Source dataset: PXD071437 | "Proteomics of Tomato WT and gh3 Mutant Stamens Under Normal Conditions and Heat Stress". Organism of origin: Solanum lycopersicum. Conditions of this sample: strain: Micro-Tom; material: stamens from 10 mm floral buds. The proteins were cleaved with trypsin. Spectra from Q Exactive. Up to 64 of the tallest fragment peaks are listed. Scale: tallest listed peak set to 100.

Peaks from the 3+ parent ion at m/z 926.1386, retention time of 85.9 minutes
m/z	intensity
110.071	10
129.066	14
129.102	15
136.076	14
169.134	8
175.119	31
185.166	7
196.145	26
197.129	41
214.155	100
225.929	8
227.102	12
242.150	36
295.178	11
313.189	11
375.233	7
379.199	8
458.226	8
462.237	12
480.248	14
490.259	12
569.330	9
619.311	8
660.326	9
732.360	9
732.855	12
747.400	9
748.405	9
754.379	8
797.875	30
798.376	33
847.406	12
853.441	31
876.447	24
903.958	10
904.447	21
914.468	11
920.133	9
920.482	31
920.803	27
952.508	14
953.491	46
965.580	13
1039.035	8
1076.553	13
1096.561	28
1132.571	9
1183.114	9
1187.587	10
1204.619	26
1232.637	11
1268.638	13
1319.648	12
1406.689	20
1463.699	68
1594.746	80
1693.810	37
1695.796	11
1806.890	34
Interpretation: QIATTADAVVLVMGSDQSIEKESLDR (99%)
Theoretical neutral mass: 2775.3960 Da
Explained intensity: 69%
Bond coverage: 17 of 25
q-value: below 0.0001
Neutral mass: 2775.394 Da
Annotation: 175.119: y1, 490.259: y4, 619.311: y5, 747.400: y6, 876.447: y7, 1076.553: y9, 1204.619: y10, 1319.648: y11, 660.326: y11^2+, 1406.689: y12, 1463.699: y13, 732.360: y13^2+, 1594.746: y14, 797.875: y14^2+, 1693.810: y15, 847.406: y15^2+, 1806.890: y16, 903.958: y16^2+, 953.491: y17^2+, 1232.637: y23^2+, 242.150: b2, 313.189: b3, 1187.587: b23^2+, 295.178: b3-H2O, 754.379: b8-H2O, 853.441: b9-H2O, 952.508: b10-H2O, 214.155: a2, 920.133: precursor-H2O^3+, 920.482: precursor-NH3^3+, 458.226: QSIE internal, 732.855: y13^2+ isotope, 798.376: y14^2+ isotope